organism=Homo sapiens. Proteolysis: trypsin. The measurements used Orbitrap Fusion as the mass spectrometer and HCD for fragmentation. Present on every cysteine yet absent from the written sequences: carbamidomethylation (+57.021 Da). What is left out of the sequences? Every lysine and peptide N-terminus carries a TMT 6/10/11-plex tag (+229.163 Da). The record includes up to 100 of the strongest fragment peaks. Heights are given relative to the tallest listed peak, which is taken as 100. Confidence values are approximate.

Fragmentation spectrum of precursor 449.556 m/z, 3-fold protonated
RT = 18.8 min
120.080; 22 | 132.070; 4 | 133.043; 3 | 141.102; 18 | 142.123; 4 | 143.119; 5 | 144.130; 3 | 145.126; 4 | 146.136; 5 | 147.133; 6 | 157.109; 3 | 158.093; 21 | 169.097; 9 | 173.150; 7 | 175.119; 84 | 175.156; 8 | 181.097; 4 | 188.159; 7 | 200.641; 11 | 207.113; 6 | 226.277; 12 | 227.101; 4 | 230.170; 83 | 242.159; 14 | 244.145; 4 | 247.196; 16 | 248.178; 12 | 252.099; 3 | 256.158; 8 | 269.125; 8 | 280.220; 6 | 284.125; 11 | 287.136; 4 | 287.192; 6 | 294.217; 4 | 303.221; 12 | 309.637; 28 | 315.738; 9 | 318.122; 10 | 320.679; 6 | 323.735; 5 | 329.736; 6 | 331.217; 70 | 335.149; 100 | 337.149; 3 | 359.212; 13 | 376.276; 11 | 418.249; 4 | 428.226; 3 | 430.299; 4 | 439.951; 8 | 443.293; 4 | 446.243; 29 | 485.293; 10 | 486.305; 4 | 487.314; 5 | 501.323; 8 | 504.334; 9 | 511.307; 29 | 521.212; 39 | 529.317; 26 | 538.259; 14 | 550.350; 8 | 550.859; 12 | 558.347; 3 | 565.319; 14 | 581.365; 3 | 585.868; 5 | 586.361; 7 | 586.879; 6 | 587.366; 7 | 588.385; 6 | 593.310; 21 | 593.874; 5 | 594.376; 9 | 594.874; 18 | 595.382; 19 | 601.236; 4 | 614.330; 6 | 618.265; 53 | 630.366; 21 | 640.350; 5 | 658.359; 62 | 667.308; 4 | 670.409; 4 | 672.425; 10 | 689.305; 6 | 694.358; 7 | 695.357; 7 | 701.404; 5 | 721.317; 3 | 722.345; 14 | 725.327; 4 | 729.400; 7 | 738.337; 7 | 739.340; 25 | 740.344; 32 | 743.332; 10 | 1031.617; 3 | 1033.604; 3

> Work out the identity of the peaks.
y1 +R: 175.119
y2 +C: 335.149
y4 +AD: 521.212
y5 +P: 618.265
y5^2: 309.637
y6 +A: 689.305
b1 +T: 331.217
b3 +PT: 529.317
b4 +E: 658.359
b5 +A: 729.400
y1-H2O: 157.109
y1-NH3: 158.093
y2-NH3: 318.122
y5-NH3: 601.236
b3-H2O: 511.307
b4-H2O: 640.350
a1: 303.221
a3: 501.323
a4: 630.366
a5: 701.404
int(AP-CO): 141.102
int(AP): 169.097
int(PAD): 284.125
imm. C(cam): 133.043
tag ion: 230.170

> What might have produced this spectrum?
TPTEAPADCR
Confidence in the match: 99%

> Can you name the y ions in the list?
y1, y2, y4, y5 and y6.

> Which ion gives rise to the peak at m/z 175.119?
m/z 175.119 is y1: the last residue (R), charge 1+.